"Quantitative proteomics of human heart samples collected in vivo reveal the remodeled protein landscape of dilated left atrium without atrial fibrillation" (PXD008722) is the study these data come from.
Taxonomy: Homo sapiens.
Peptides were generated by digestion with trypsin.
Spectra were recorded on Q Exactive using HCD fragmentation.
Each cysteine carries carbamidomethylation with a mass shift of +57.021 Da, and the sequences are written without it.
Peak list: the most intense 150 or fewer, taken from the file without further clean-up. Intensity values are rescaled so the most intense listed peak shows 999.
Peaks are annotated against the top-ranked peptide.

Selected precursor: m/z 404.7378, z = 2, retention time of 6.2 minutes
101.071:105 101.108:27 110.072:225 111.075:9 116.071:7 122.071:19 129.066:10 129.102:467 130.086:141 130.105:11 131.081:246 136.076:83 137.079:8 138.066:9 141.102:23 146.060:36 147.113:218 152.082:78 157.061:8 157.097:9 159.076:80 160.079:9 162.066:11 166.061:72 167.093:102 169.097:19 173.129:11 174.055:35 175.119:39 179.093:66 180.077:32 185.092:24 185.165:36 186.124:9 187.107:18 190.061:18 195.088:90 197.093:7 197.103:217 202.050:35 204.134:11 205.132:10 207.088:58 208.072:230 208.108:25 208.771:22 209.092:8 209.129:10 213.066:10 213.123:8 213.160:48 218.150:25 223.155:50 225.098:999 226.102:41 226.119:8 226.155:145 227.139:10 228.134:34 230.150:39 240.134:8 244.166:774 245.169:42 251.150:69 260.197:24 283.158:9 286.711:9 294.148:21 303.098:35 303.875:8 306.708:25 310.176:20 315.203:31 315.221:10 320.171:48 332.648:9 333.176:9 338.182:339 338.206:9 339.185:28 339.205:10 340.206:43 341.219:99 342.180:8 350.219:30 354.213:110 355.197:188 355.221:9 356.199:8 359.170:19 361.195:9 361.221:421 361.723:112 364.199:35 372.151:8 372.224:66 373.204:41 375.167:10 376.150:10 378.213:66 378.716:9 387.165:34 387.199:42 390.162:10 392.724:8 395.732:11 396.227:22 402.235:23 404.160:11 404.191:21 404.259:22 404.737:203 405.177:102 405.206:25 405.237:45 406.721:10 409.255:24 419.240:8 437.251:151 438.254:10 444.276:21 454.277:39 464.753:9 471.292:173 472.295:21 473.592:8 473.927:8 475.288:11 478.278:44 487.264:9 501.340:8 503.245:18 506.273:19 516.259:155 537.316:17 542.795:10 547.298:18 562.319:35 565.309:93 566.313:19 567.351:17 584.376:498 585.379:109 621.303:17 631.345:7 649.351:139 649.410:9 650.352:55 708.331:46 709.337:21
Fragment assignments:
  147.113 y(1) +K
  244.166 y(2) +P
  372.224 y(3) +Q
  471.292 y(4) +V
  584.376 y(5) +L
  361.221 y(6)++ +H
  225.098 b(2) +SH
  338.182 b(3) +L
  437.251 b(4) +V
  565.309 b(5) +Q
  283.158 b(5)++
  129.102 y(1)-H2O
  130.086 y(1)-NH3
  226.155 y(2)-H2O
  227.139 y(2)-NH3
  354.213 y(3)-H2O
  355.197 y(3)-NH3
  567.351 y(5)-NH3
  207.088 b(2)-H2O
  320.171 b(3)-H2O
  419.240 b(4)-H2O
  547.298 b(5)-H2O
  197.103 a(2)
  409.255 a(4)
  537.316 a(5)
  395.732 precursor-H2O++
  396.227 precursor-NH3++
  404.737 precursor++
  185.165 int LV-CO
  213.160 int LV
  223.155 int HL-CO
  226.119 int QP
  228.134 int VQ
  251.150 int HL
  341.219 int LVQ
  350.219 int HLV
  478.278 int HLVQ
  101.071 immonium Q
  101.108 immonium K
  110.072 immonium H
  111.075 immonium H isotope
  130.105 y(1)-H2O isotope
  226.102 b(2) isotope
  245.169 y(2) isotope
  339.185 b(3) isotope
  356.199 y(3)-NH3 isotope
  361.723 y(6)++ isotope
  405.237 precursor++ isotope
  438.254 b(4) isotope
  472.295 y(4) isotope
  566.313 b(5) isotope
  585.379 y(5) isotope
ID: SHLVQPK
Confidence: confident, 99%
Alternative assignments: none in contention
Modified residues: none; Chemical formula: C36H61N11O10; Precursor error: +0.9 ppm; Share of listed intensity explained: 69%; Backbone bonds with an ion: 6 of 6; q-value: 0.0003; Precursor neutral mass: 807.461 Da; Order not shown by the fragments: none